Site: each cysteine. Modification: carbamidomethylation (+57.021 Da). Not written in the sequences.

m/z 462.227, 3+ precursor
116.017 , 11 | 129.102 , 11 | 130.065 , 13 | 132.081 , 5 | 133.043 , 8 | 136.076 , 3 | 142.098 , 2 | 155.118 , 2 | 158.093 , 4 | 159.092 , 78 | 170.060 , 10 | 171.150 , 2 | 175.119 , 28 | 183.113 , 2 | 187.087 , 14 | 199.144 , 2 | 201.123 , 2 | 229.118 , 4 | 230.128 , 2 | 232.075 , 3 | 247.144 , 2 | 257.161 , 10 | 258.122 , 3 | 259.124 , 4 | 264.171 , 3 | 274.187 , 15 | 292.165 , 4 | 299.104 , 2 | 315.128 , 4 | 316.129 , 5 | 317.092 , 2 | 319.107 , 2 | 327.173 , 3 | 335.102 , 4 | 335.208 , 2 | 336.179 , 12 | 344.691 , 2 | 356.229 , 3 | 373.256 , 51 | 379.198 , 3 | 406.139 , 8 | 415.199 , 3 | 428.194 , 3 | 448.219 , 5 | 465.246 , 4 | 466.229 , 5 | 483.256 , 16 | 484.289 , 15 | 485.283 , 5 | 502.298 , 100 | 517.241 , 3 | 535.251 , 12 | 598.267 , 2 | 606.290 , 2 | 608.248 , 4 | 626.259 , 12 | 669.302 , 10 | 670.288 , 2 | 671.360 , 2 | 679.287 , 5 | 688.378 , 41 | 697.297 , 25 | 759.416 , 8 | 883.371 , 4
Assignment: KYSSCAWEVVR
P(correct): 99%
Molecular formula: C61H93N17O18S; Theoretical neutral mass: 1383.6605 Da; Bonds covered: 9 of 10
Peak identities: Imm-C(cam) (133.043) | Imm-Y (136.076) | y1-NH3 (158.093) | Imm-W (159.092) | int VV-CO (171.150) | y1 (175.119) | int VV (199.144) | int EV-CO (201.123) | int EV (229.118) | int AW-CO (230.128) | int CA (232.075) | y2-NH3 (257.161) | int AW (258.122) | a2 (264.171) | y2 (274.187) | b2 (292.165) | int WE (316.129) | int SSC-H2O (317.092) | int SCA (319.107) | int SSC (335.102) | y5-NH3(2+) (336.179) | y5(2+) (344.691) | y3-NH3 (356.229) | y3 (373.256) | b3 (379.198) | int SSCA (406.139) | int WEV (415.199) | b4-H2O (448.219) | b4 (466.229) | y4-H2O (484.289) | y4 (502.298) | a5 (598.267) | b5-H2O (608.248) | b5 (626.259) | a6 (669.302) | b6-H2O (679.287) | y5 (688.378) | b6 (697.297) | y6 (759.416) | b7 (883.371)

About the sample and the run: Recorded for this sample: run type: standard. The fragmentation method was HCD. The peptides are synthetic standards.